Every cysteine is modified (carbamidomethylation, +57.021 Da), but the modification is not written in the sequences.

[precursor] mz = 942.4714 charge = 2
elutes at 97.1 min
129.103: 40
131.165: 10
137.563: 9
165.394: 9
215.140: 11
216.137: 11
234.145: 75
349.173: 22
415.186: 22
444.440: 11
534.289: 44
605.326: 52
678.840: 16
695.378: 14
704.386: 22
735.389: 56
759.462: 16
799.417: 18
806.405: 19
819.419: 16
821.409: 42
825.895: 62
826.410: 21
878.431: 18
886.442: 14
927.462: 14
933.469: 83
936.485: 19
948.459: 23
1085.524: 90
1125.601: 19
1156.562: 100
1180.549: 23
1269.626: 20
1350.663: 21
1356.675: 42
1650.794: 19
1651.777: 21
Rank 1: LEGDLSLAHEDVAGKDSK [very strong, 99%]
Precursor error: +0.5 ppm
Matched intensity: 83%
Bonds covered: 13 of 17
Species: Homo sapiens
Neutral mass: 1882.928 Da
Order not fixed by the main ion series: L1-E2, G3-D4, G14-K15, S17-K18
Peak annotations: 129.10: y1-H2O | 215.14: a2 | 216.14: y2-H2O | 234.15: y2 | 349.17: y3 | 415.19: b4 | 534.29: y5 | 605.33: y6 | 678.84: y13²⁺ | 704.39: y7 | 735.39: y14²⁺ | 799.42: b8 | 819.42: y8 | 821.41: y16²⁺ | 825.90: b16²⁺ | 933.47: p-H2O²⁺ | 936.49: b9 | 948.46: y9 | 1085.52: y10 | 1156.56: y11 | 1180.55: b11 | 1269.63: y12 | 1350.66: b13 | 1356.68: y13 | 1650.79: b16

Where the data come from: The sample was taken from Homo sapiens. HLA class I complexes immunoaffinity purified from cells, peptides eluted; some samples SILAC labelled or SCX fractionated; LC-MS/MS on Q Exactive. For these spectra the fragmentation method was HCD.